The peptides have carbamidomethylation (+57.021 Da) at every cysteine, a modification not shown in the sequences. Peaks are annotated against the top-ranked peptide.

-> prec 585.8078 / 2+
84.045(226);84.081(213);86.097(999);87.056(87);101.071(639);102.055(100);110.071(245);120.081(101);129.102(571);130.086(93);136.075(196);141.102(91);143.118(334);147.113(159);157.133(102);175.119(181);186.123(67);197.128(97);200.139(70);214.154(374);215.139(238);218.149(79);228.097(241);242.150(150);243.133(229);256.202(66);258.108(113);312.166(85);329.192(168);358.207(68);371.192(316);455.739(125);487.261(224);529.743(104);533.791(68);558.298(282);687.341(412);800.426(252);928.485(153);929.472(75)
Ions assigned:
84.045	immonium E-18
86.097	immonium L/I
101.071	immonium Q
102.055	immonium E
175.119	y1
214.154	internal QI-28
215.139	a2
242.150	internal QI
243.133	b2
258.108	internal EQ
312.166	y3-17
329.192	y3
371.192	b3
455.739	y9-18^2+
487.261	y5
558.298	y6
687.341	y7
800.426	y8
928.485	y9
Sequences that fit:
#1 IEQIEAGTPGR 99%
Formula: C49H83N15O18
Precursor mass error: -2.6 ppm
Bond coverage: 7 of 10

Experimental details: Conditions of this sample: material: liver. Protein cleavage by trypsin. Fragmentation = HCD.